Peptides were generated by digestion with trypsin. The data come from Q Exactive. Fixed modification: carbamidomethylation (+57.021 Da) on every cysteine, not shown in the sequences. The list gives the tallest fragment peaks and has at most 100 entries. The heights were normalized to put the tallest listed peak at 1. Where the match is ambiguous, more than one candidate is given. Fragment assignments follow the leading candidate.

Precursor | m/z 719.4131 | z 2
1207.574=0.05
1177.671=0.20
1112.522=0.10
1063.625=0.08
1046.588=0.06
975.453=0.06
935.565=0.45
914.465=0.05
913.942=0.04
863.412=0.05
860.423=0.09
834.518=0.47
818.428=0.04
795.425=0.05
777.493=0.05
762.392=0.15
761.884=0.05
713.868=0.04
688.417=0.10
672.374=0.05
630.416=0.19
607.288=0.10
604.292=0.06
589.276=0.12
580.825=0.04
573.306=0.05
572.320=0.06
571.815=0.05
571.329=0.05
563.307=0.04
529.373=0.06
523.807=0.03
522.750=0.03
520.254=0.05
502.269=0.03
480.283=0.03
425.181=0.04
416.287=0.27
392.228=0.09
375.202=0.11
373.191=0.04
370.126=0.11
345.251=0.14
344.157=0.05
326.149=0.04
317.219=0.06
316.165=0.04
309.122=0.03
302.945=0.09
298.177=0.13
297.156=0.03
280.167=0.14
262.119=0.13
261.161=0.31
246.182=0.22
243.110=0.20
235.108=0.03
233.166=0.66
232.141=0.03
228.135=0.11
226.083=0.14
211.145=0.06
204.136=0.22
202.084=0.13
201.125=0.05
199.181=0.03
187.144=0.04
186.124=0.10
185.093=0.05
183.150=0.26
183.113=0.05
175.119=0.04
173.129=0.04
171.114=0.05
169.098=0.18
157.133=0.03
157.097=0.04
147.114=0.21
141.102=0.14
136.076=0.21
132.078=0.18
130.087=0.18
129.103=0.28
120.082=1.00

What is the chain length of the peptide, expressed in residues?
13 residues.

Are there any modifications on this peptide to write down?
None.

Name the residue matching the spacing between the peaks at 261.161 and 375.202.
The gap amounts to 114.041; the matching residue is asparagine (N) at residue mass 114.043.

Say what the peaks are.
120.082 (imm. F), 129.103 (y(1)-H2O), 130.087 (y(1)-NH3), 147.114 (y(1)), 171.114 (int(AV)), 233.166 (a(2)), 243.110 (int(NQ)), 246.182 (y(2)), 261.161 (b(2)), 262.119 (int(FN)), 326.149 (int(NQT-H2O)), 344.157 (int(NQT)), 345.251 (y(3)), 375.202 (b(3)), 416.287 (y(4)), 523.807 (y(10)-NH3^2+), 529.373 (y(5)), 580.825 (y(11)-NH3^2+), 630.416 (y(6)), 777.493 (y(7)), 834.518 (y(8)), 935.565 (y(9)), 1046.588 (y(10)-NH3), 1063.625 (y(10)), 1177.671 (y(11))

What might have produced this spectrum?
LFNQTGFTIAVVK
Confidence: 0.99